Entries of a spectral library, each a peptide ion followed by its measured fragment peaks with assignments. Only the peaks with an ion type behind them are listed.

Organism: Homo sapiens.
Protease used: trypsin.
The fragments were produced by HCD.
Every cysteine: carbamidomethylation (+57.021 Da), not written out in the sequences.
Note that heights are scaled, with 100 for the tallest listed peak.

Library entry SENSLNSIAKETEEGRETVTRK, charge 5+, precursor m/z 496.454
129.102	42	y1-18
173.129	39	SL-28 internal
174.087	19	NS-28 internal
189.087	81	a2
200.139	15	AK internal
201.123	22	SL internal
202.083	22	NS internal
217.082	48	b2
315.166	11	NSL internal
400.145	15	b4-18
418.157	21	b4
473.778	21	y8^2+
521.609	19	y13^3+
538.296	30	y9^2+
545.288	87	y14^3+
582.983	28	y15^3+
602.819	12	y10^2+
603.323	18	y10^2+ iso1
611.994	56	y16^3+
644.334	42	y11-18^2+
650.007	100	y17^3+
653.344	36	y11^2+
687.703	33	y18^3+
708.855	13	y12-18^2+
709.356	17	y12-17^2+
716.715	23	y19^3+
717.862	69	y12^2+
781.906	17	y13^2+
817.427	38	y14^2+
817.931	45	y14^2+ iso1
P(correct): 99%

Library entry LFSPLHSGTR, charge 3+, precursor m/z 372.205
86.097	100	Imm-L/I
110.072	21	Imm-H
120.081	41	Imm-F
157.097	7	SP-28 internal
158.093	2	y1-17
175.119	7	y1
183.150	7	PL-28 internal
185.093	7	SP internal
211.144	2	PL internal
233.165	16	a2
251.150	2	LH internal
261.160	2	b2
270.140	3	y5-18^2+
279.144	23	y5^2+
326.680	2	y6-18^2+
333.189	4	y3
335.686	3	y6^2+
375.207	1	y7-18^2+
384.212	16	y7^2+
420.221	19	y4
427.729	12	y8^2+
492.259	2	y9-18^2+
539.267	2	y5-18
540.256	1	y5-17
557.280	22	y5
670.365	7	y6
767.418	6	y7
P(correct): 99%